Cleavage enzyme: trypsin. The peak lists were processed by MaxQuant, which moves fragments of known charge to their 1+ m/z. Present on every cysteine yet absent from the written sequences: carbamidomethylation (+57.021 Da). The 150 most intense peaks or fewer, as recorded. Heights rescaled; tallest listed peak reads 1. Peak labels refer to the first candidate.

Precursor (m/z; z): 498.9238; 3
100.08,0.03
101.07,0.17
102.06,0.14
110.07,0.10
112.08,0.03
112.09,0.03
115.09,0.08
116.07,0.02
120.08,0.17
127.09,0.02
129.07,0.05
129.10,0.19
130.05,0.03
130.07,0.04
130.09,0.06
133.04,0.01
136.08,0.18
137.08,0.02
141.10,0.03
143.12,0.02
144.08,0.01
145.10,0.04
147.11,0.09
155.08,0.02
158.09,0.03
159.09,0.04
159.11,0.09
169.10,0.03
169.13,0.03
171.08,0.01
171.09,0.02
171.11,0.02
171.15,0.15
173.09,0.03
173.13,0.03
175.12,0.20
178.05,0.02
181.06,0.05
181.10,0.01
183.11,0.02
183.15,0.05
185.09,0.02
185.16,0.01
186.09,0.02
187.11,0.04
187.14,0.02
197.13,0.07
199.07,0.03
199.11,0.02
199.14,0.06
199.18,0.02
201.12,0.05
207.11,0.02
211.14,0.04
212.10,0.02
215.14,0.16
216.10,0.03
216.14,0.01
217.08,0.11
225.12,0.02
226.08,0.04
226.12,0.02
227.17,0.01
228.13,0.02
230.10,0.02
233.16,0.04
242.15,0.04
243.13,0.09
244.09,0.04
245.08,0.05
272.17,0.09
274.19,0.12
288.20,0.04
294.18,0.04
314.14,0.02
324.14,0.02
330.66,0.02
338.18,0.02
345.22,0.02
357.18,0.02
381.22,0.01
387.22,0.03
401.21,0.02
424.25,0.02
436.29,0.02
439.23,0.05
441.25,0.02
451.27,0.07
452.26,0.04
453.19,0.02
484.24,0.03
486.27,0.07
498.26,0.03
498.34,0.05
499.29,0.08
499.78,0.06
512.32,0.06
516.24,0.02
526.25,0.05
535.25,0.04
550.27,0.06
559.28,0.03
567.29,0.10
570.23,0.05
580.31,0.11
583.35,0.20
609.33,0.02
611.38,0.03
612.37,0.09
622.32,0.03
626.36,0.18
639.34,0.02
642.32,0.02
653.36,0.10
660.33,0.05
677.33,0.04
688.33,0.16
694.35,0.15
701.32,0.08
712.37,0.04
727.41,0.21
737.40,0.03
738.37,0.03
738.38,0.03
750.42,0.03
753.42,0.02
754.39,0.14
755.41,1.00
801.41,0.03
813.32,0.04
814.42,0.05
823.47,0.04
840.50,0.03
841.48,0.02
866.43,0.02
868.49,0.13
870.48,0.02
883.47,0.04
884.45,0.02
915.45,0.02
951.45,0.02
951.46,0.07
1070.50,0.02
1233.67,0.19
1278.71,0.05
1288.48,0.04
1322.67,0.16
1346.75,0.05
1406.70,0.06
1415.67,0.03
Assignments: 102.06 is Imm-E, 112.09 is Imm-R-NH3, 136.08 is Imm-Y, 137.08 is Imm-Y M+1, 145.10 is a2, 155.08 is b2-H2O, 158.09 is y1-NH3, 173.09 is b2, 175.12 is y1, 207.11 is b4-NH3(2+), 288.20 is y2, 401.21 is b7(2+), 451.27 is y3, 559.28 is b5, 580.31 is y4, 660.33 is a6, 677.33 is y5-NH3, 688.33 is b6, 694.35 is y5, 712.37 is y11(2+), 801.41 is b7, 915.45 is b8, 1322.67 is y10, 1406.70 is y11-NH3
Call: ATTREEINEYLR, probability 0.99
Modified residues: none | Chemical formula: C63H103N19O23 | Theoretical neutral mass: 1493.7474 Da | Mass error: +1.4 ppm | Backbone bonds with an ion: 9 of 11 | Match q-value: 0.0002 | Neutral mass: 1493.750 Da | Order not fixed by the main ion series: T3-E5